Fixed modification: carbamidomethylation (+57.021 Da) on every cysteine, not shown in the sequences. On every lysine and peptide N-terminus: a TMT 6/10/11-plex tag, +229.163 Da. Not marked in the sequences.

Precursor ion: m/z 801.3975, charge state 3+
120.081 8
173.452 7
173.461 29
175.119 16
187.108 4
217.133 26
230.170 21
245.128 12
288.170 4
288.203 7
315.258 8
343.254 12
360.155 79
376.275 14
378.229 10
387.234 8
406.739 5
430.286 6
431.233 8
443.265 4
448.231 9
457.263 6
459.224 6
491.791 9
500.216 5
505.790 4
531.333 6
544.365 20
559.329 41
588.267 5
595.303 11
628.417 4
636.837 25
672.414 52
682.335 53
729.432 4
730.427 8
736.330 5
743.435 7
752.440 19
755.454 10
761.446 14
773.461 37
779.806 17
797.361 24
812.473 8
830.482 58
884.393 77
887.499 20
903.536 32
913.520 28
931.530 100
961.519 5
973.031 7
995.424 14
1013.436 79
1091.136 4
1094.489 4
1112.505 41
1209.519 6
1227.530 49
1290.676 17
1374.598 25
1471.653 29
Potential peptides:
#1 ISELTGTPFDVESDSFCLR (0.99)
Mods: only the fixed ones
Chemical formula: C102[13C]4H165N24[15N]O36S
Calculated monoisotopic mass: 2401.1674 Da
Precursor error: +1.3 ppm
Intensity explained: 79%
Backbone bonds with an ion: 18 of 18
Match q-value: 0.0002
Protein match: Dynein axonemal heavy chain 8 (DNAH8, Q96JB1)
Precursor neutral mass: 2401.171 Da
Explained peaks: Imm-F 120.081, y1 175.119, int PF-CO 217.133, tag ion 230.170, int PF 245.128, y2 288.203, a1 315.258, b1 343.254, int PFD 360.155, b2 430.286, y3 448.231, int PFDV 459.224, a3 531.333, b3 559.329, int PFDVE 588.267, y4 595.303, b4 672.414, y5 682.335, y12^2 736.330, b5-H2O 755.454, b5 773.461, y6 797.361, b6-H2O 812.473, b6 830.482, y7 884.393, a7 903.536, b7-H2O 913.520, b7 931.530, y8-H2O 995.424, y8 1013.436, y9-H2O 1094.489, y9 1112.505, y10-H2O 1209.519, y10 1227.530, b10 1290.676, y11 1374.598, y12 1471.653

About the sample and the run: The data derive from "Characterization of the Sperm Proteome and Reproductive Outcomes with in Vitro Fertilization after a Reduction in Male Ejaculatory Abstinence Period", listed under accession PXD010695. Organism(s): Homo sapiens. Recorded for this sample: material: sperm from semen; clinical group: normal. Protease used: trypsin. Data were collected with HCD fragmentation on Orbitrap Fusion.